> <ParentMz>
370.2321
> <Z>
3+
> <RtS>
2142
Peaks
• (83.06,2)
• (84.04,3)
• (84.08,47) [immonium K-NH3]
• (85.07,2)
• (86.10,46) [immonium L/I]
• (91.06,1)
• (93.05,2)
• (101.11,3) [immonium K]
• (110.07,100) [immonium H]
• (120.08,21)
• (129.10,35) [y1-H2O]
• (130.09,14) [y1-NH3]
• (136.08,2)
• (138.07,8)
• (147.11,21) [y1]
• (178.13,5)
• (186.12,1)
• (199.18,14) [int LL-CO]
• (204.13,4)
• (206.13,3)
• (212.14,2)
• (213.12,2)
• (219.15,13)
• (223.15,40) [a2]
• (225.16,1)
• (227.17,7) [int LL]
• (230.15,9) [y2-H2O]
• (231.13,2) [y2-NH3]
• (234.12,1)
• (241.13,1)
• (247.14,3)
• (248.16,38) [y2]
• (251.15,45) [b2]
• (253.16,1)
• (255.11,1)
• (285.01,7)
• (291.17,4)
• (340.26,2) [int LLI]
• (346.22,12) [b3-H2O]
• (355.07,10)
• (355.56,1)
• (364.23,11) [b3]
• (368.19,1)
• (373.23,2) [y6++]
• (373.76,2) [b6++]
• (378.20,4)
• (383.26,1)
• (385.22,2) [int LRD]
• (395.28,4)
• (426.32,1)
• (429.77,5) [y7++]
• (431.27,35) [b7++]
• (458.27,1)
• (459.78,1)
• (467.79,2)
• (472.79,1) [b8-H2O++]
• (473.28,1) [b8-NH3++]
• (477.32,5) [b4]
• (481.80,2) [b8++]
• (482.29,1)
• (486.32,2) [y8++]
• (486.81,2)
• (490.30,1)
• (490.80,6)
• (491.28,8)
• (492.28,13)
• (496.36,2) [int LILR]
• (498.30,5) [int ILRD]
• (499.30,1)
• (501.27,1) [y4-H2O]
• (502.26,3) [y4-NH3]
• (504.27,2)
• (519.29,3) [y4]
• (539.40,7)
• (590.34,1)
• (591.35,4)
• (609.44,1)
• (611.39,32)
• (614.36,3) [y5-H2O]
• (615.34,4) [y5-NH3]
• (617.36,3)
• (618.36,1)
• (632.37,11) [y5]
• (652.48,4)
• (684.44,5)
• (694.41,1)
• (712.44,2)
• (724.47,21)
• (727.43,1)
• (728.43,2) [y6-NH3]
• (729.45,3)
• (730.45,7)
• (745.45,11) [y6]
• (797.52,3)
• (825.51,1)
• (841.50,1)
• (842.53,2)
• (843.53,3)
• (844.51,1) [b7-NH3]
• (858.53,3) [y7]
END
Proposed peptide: HLLILRDTK
Posterior probability: 99%
Alternatives: none in contention
Modified residues: none
Error: -1.8 ppm
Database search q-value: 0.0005
Taxon: Homo sapiens
Stretches of unproven order: none

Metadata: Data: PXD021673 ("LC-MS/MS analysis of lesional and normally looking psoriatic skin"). Species sampled: Homo sapiens. The digesting enzyme was trypsin. Instrument: Q Exactive; fragmentation: HCD.